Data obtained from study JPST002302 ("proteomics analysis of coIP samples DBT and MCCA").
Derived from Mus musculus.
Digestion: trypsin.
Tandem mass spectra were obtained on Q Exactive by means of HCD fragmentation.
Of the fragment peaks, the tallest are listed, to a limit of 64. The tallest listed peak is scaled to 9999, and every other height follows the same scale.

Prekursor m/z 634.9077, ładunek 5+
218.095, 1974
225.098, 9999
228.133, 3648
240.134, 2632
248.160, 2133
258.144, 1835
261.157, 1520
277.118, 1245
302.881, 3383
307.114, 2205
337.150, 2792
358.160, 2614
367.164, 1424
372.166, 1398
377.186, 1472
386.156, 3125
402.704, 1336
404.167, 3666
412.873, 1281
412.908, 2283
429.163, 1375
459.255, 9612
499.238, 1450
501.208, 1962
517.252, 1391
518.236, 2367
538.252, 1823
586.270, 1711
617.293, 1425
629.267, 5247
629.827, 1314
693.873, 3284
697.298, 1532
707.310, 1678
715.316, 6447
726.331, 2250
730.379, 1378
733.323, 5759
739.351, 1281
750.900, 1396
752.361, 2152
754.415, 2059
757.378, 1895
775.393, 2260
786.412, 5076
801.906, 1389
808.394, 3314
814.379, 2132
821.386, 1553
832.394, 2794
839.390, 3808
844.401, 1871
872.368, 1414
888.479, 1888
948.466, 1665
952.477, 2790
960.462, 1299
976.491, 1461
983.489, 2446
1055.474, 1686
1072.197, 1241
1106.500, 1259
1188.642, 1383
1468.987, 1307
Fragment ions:
715.316: b6-H2O
733.323: b6
839.390: y7
404.167: b3
386.156: b3-H2O
832.394: b7
952.477: y8
358.160: b6-H2O(2+)
983.489: y17(2+)
775.393: y7-CH4SO
752.361: y6
814.379: b7-H2O
888.479: y8-CH4SO
586.270: b5-H2O
821.386: y7-H2O
261.157: y2
499.238: b4-H2O
367.164: b6(2+)
517.252: b4
960.462: b8
Suggested sequence: EHHLSEVQNMASEEKLEQVLSSM[+15.9949]KENK
Match probability: 90%
Other candidates: none in contention
Cleavages seen: 10 of 26 | Species: Mus musculus | Residues whose order the peaks leave open: E1-H3, S5-E6, N9-M10, A11-V19, S22-E25, N26-K27